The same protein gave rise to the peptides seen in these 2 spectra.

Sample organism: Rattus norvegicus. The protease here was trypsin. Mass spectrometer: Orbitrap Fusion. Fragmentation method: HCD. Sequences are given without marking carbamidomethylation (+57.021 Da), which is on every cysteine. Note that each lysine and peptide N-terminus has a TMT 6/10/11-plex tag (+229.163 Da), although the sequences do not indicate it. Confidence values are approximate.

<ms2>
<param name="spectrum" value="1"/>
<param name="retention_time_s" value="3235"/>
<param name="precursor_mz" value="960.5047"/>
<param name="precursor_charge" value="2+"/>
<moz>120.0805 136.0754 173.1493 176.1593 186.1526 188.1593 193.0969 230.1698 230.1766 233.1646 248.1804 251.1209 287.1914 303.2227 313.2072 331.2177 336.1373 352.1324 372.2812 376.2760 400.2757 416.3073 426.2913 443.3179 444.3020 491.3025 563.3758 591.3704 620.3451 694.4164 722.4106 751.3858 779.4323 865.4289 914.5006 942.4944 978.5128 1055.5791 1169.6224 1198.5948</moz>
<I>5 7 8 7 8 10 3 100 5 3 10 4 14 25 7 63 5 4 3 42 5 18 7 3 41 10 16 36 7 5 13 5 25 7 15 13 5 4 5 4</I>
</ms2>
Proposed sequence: TIFMGYLNMEDK, probability 99%
Peak assignments: y1 (376.2760), y2 (491.3025), y3 (620.3451), y4 (751.3858), y5 (865.4289), y6 (978.5128), y8 (1198.5948), b1 (331.2177), b2 (444.3020), b3 (591.3704), b4 (722.4106), b5 (779.4323), b6 (942.4944), b7 (1055.5791), b8 (1169.6224), b2-H2O (426.2913), a1 (303.2227), a2 (416.3073), a3 (563.3758), a4 (694.4164), a6 (914.5006), internal FMG (336.1373), internal MGY (352.1324), imm(F) (120.0805), imm(Y) (136.0754), intact tag (230.1698)

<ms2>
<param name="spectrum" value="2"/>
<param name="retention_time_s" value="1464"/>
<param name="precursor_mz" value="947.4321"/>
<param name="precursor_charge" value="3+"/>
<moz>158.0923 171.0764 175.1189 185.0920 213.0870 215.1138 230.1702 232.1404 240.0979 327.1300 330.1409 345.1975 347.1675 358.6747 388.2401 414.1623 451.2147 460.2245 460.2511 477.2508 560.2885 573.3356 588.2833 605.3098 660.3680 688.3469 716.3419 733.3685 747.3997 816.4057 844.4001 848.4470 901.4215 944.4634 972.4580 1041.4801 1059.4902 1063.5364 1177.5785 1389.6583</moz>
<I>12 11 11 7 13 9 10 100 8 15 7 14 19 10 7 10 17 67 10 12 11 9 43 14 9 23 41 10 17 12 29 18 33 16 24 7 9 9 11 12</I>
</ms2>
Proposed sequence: DDQQQGASM[Oxidation]GTSPDNSQTSSLIDGR, probability 99%
Peak assignments: y1 (175.1189), y2 (232.1404), y3 (347.1675), y4 (460.2511), y5 (573.3356), y6 (660.3680), y7 (747.3997), y8 (848.4470), y10 (1063.5364), y11 (1177.5785), y13 (1389.6583), b1 (345.1975), b2 (460.2245), b3 (588.2833), b4 (716.3419), b5 (844.4001), b6 (901.4215), b7 (972.4580), b8 (1059.4902), y1-NH3 (158.0923), y2-NH3 (215.1138), y3-NH3 (330.1409), b8-H2O (1041.4801), a3 (560.2885), a4 (688.3469), a5 (816.4057), a7 (944.4634), internal SP (185.0920), internal PD (213.0870), internal PDN (327.1300), internal SPDN (414.1623), intact tag (230.1702)

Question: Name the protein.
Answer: Long-chain-fatty-acid--CoA ligase ACSBG1 (Acsbg1, Q924N5).

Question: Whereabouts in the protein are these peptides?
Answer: DDQQQGASMGTSPDNSQTSSLIDGR (23-47), TIFMGYLNMEDK (521-532).

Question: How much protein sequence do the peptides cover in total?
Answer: The peptides include 37 of the 721 residues of the protein (5%).